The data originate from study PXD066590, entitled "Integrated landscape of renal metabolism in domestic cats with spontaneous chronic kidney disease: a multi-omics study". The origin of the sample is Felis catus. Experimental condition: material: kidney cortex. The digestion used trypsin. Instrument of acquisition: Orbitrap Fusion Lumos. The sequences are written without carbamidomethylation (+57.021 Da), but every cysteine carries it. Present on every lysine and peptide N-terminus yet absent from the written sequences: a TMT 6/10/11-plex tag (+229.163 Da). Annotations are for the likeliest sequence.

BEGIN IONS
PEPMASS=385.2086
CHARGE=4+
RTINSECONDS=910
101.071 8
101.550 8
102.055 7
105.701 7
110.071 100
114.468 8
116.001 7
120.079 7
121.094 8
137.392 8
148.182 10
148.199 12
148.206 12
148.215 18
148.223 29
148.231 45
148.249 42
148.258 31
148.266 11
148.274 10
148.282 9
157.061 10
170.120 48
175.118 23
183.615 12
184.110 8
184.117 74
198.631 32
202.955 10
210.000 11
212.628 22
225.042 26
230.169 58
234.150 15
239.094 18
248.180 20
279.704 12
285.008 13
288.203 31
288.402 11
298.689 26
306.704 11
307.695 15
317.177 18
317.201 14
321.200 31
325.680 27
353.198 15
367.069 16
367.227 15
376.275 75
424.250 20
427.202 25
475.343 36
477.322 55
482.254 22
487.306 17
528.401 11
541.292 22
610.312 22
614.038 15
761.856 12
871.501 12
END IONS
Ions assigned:
ion	m/z
y1+	376.275
y2+	477.322
y3++	307.695
b1+	367.227
b1++	184.117
b2+	424.250
b2++	212.628
b4+	610.312
b6++	427.202
y3-H2O++	298.689
imm. Q	101.071
imm. H	110.071
intact tag	230.169
Suggested sequence: HGADQDAHTK
Confidence in the match: firm, 99%
Runners-up: none
Modified residues: only the fixed ones; Chemical formula: C59[13C]8H106N18[15N]2O21; Mass error: +0.2 ppm; Backbone bonds with an ion: 7 of 9; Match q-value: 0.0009; From protein: Ankyrin 2 (ANK2, A0ABI7Y0V4); Observed mass: 1536.805 Da